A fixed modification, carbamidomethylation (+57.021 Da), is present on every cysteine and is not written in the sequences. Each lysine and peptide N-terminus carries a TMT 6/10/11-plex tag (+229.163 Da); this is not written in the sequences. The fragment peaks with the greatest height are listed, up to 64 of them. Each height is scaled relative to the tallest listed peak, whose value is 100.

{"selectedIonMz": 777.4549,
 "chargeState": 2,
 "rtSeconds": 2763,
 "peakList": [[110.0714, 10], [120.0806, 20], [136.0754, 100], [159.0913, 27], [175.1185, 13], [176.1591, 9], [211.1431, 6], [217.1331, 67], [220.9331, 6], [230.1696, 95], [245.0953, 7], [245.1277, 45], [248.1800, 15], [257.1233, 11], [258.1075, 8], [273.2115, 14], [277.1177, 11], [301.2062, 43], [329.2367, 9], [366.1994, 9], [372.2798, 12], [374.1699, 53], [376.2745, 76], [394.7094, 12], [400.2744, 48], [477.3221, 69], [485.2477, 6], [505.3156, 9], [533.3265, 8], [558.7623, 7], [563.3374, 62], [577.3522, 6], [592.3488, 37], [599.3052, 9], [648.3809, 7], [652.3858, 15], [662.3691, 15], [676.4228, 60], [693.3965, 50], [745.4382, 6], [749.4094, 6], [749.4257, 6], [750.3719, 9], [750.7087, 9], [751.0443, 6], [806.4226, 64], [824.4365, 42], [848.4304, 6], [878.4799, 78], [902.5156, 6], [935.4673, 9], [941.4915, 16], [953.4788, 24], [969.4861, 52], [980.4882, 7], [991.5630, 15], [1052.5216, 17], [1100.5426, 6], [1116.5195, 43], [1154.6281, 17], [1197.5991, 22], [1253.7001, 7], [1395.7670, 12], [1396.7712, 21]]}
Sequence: AVYLPEFEK
Assignment confidence: confident
Runners-up: none
Modifications: only the fixed ones
Molecular formula: C69[13C]8H118N12[15N]2O19
Precursor error: +2.9 ppm
Source protein: Uncharacterized protein (E8L03_11095, A0ABX6NFP9)
Position in protein: 80-88
Protein's organism: Oceanidesulfovibrio marinus
Neutral mass: 1552.895 Da
Order not shown by the fragments: P5-E6
Matched peaks: immonium F at 120.0806 | immonium Y at 136.0754 | tag ion at 230.1696 | a(1) at 273.2115 | b(1) at 301.2062 | a(2) at 372.2798 | internal PEF at 374.1699 | y(1) at 376.2745 | b(2) at 400.2744 | y(2) at 505.3156 | b(3) at 563.3374 | y(3) at 652.3858 | b(4) at 676.4228 | y(5) at 878.4799 | b(6) at 902.5156 | y(6) at 991.5630 | y(7) at 1154.6281 | y(8) at 1253.7001

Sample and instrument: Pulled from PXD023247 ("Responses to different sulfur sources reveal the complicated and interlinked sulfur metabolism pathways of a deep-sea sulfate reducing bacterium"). The biological source of the sample is Oceanidesulfovibrio marinus. Recorded for this sample: run type: fraction series; strain: CS1; material: cells. The digest was prepared with trypsin. Setup: Q Exactive Plus, HCD.